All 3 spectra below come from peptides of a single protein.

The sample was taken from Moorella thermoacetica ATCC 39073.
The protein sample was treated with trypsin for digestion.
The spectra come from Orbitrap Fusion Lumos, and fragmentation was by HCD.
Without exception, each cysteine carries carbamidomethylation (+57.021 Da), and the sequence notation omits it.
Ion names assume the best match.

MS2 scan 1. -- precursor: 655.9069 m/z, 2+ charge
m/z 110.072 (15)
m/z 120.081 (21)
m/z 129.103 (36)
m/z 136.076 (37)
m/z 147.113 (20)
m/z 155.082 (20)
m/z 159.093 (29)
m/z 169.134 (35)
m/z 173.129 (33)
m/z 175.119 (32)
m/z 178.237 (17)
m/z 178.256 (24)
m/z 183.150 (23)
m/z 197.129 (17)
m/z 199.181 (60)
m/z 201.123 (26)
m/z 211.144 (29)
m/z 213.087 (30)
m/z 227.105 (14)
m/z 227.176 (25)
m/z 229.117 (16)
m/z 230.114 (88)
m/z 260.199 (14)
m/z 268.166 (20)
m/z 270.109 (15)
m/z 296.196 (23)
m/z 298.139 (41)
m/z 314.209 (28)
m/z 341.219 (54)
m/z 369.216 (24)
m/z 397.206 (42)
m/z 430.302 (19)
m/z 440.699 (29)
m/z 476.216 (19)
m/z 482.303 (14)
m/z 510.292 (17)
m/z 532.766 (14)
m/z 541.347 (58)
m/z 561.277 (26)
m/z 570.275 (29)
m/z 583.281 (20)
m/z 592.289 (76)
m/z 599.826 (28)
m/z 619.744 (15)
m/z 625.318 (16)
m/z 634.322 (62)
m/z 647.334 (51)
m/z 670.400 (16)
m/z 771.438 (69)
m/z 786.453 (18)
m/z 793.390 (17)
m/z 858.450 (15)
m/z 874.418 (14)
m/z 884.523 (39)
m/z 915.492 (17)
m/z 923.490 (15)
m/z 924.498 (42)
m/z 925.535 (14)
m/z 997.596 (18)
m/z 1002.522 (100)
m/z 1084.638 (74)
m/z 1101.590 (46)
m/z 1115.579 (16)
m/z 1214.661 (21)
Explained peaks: y10 1084.638, y7 771.438, a2 199.181, y5 541.347, y8 884.523, y1 175.119, b3 314.209, b2 227.176, b3-H2O 296.196, int. PGL 268.166
Top hit: IISLLTEPGLVR
Assignment confidence: confident, 99%

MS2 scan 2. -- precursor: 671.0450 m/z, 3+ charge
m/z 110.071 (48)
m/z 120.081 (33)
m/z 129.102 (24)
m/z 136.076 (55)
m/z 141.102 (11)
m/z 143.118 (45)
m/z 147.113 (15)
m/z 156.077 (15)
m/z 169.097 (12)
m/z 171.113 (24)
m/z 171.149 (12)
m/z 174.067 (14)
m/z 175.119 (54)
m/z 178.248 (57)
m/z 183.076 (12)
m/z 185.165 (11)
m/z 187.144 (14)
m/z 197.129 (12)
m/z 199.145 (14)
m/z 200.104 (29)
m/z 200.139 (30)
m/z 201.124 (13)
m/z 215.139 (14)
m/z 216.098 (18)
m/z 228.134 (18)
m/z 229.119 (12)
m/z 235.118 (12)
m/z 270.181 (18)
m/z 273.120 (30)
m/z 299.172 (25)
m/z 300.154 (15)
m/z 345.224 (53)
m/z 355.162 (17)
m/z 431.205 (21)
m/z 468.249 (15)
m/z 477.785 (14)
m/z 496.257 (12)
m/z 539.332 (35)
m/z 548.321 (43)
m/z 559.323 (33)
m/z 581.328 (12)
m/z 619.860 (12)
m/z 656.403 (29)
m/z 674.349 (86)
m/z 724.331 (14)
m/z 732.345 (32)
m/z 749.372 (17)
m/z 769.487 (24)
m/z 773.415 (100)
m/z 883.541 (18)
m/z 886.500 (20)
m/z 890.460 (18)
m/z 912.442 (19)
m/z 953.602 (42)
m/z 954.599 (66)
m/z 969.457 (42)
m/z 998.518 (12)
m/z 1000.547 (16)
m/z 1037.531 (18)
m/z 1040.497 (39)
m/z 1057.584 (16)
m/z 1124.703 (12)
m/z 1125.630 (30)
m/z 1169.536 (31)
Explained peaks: y7 773.415, y6 674.349, y1 175.119, y3 345.224, y5 559.323, b11 1125.630, b6 656.403, int. ALN 299.172, b7 769.487, y8 886.500, y9 1000.547, b9++ 477.785, b12++ 619.860
Top hit: KLETLALNAGNIVDVN[Deamidated]GLR
Assignment confidence: confident, 98%

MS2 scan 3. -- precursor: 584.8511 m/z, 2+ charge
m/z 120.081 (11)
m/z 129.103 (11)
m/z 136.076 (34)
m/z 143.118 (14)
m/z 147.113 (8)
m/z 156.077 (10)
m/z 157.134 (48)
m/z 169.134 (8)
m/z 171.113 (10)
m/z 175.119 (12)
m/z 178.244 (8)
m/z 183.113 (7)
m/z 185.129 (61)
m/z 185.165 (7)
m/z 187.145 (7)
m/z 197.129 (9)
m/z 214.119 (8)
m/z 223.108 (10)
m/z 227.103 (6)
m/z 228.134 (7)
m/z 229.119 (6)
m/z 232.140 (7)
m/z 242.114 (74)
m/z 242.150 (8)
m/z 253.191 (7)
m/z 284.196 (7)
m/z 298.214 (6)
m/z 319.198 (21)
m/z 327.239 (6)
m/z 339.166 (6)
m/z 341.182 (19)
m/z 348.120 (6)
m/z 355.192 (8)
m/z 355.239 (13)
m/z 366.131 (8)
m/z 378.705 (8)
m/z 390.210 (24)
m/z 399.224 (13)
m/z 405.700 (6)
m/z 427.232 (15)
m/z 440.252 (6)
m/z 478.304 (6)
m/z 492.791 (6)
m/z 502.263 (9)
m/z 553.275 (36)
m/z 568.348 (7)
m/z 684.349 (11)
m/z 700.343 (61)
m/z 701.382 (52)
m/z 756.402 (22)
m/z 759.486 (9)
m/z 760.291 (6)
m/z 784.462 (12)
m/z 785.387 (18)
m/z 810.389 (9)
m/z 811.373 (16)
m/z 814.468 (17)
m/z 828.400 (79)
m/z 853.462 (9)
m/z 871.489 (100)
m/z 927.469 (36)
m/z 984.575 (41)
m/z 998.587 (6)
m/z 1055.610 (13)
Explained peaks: y9 871.489, b2 185.129, y7 701.382, a2 157.134, y10 984.575, y3 319.198, y8 814.468, b4 355.239, y8-NH3++ 399.224, y11 1055.610, y1-H2O 129.103, int. ALG 242.150, y1 147.113, int. LGI 284.196, y6-H2O 568.348, a4 327.239, y10++ 492.791, int. PGITA 440.252, b3 298.214
Top hit: LALGIDPGITAK
Assignment confidence: confident, 99%

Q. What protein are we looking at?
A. AAA+ ATPase domain-containing protein (Moth_0638, Q2RKS3).

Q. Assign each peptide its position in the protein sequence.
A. IISLLTEPGLVR (74-85), LALGIDPGITAK (806-817), KLETLALNAGNIVDVNGLR (848-866).

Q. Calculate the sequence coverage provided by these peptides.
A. Coverage 4% (43/1203 residues).